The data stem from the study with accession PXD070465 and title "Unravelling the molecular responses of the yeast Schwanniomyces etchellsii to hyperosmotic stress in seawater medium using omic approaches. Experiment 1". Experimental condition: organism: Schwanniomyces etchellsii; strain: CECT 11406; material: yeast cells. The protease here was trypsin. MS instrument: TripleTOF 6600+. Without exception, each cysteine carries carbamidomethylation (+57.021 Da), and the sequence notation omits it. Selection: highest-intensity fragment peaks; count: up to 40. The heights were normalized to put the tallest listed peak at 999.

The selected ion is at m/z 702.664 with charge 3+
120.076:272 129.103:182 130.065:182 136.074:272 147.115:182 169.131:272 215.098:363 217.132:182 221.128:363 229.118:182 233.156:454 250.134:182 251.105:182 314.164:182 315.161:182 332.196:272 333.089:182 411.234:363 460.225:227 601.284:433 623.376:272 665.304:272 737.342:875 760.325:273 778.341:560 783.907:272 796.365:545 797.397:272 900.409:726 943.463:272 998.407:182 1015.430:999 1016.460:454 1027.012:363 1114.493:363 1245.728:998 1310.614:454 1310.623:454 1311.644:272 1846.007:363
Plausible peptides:
- TFLDTSMPVVDYFEEQGK	fairly high
Mods: none
Molecular formula: C95H140N20O32S
Theoretical neutral mass: 2104.9663 Da
Share of listed intensity explained: 46%
Bonds covered: 8 of 17
Peak identities: 129.10 y1-H2O, 136.07 immonium Y, 147.12 y1, 221.13 a2, 229.12 int(LD), 315.16 y3-NH3, 332.20 y3, 665.30 b6, 737.34 y6, 778.34 b7-H2O, 796.37 b7, 900.41 y7, 998.41 y8-NH3, 1015.43 y8, 1114.49 y9, 1310.62 y11